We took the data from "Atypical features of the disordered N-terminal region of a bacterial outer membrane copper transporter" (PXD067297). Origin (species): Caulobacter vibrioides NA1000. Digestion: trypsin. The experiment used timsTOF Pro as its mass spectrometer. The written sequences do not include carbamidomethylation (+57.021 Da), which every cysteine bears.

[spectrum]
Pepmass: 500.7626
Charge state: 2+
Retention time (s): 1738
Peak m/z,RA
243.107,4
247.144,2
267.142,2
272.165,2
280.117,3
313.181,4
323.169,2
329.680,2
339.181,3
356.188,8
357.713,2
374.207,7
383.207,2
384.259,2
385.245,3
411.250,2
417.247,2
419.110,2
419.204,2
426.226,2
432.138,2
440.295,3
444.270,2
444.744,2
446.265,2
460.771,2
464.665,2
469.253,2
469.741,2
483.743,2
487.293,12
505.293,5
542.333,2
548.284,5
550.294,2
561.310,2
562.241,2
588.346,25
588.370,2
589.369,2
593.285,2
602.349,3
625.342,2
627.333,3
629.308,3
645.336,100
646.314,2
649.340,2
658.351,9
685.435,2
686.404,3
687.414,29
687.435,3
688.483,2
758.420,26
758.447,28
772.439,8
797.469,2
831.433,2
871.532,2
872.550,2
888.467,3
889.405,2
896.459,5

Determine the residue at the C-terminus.
Residue: arginine (R).

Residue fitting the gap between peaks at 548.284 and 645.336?
Subtraction gives 97.052, which matches the residue mass of proline (P) (97.053).

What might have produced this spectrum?
NQLPMELR
Match confidence: fairly high
Other contenders: none close

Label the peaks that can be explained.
{"243.107": "b2", "323.169": "y5²⁺", "356.188": "b3", "417.247": "y3", "548.284": "y4", "627.333": "y5-H2O", "645.336": "y5", "758.420": "y6"}